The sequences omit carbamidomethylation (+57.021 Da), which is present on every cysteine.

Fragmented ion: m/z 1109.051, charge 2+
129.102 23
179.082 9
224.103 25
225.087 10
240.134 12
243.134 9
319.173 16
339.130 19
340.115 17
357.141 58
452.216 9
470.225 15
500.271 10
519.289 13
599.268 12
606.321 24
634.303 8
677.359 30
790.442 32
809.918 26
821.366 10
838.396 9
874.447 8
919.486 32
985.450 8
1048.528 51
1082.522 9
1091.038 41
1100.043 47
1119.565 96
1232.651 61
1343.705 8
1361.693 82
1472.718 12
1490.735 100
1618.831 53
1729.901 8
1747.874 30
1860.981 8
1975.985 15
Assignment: (ac)-QADLEKEELAEELASSLSGR
P(correct): 0.99
Modifications: acetylation on the N-terminus
Formula: C92H153N25O38
Theoretical neutral mass: 2216.0808 Da
Intensity explained: 87%
Bonds covered: 15 of 19
Source protein: Myosin-11 (MYH11, P35749)
Location: 1705-1724
Observed mass: 2216.087 Da
Order not shown by the fragments: Q1-A2, S16-L17, S18-R20
Ions assigned:
| m/z | ion |
|---|---|
| 224.103 | b2-H2O |
| 225.087 | b2-NH3 |
| 243.134 | int LE |
| 319.173 | y3 |
| 339.130 | b3-H2O |
| 340.115 | b3-NH3 |
| 357.141 | b3 |
| 452.216 | b4-H2O |
| 470.225 | b4 |
| 500.271 | int LEKE |
| 519.289 | y5 |
| 599.268 | b5 |
| 606.321 | y6 |
| 677.359 | y7 |
| 790.442 | y8 |
| 809.918 | y15++ |
| 838.396 | b7-H2O |
| 874.447 | y16++ |
| 919.486 | y9 |
| 985.450 | b8 |
| 1048.528 | y10 |
| 1100.043 | p-H2O++ |
| 1119.565 | y11 |
| 1232.651 | y12 |
| 1361.693 | y13 |
| 1472.718 | y14-H2O |
| 1490.735 | y14 |
| 1618.831 | y15 |
| 1747.874 | y16 |
| 1975.985 | y18 |

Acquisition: The material is from Homo sapiens. Recorded for this sample: clinical group: histologically normal; time: adult; material: rectum; extract: SDS-PAGE gel protein fractionation; method: gel fractionation, LTQ Orbitrap Elite; fraction: 06. The proteins underwent trypsin digestion. Note that fragmentation was by HCD.